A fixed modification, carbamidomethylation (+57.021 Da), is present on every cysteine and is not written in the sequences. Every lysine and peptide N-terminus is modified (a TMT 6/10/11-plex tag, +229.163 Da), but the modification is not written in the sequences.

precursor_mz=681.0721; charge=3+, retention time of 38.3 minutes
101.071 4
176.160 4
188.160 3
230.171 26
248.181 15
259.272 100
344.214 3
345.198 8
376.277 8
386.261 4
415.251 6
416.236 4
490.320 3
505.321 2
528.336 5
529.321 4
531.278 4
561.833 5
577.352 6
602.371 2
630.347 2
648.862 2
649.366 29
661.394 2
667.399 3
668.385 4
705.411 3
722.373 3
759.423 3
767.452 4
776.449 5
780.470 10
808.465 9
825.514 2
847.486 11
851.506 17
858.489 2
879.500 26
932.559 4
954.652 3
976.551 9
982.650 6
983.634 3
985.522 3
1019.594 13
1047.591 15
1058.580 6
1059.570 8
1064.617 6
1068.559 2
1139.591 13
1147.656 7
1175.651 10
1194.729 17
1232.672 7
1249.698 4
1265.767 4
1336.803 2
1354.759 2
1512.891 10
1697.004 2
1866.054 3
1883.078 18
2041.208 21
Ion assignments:
y1 +K	376.277
y3 +GG	490.320
y4 +S	577.352
y5 +Q	705.411
y6 +A	776.449
y7 +A	847.486
y9 +PN	1058.580
y11 +PK	1512.891
y13 +AL	1697.004
b1 +N(deam)	345.198
b2 +A	416.236
b3 +L	529.321
b5 +PK	983.634
b7 +PN	1194.729
b8 +A	1265.767
b9 +A	1336.803
y6-NH3	759.423
b11-H2O++	767.452
precursor	2041.208
imm(Q)	101.071
whole tag	230.171
Peptide: N(deam)ALPKPNAAQSGGK, probability 65%; else NALPKPN(deam)AAQSGGK, probability 35%
Precursor neutral mass: 2040.194 Da

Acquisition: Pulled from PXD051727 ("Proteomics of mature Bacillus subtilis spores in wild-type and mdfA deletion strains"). Organism(s): Bacillus subtilis PY79. The sample: strain: PY79; material: mature spores; extract: high pH reversed-phase peptide fraction; fraction: 5. The protease used was trypsin. Instrument: Orbitrap Fusion.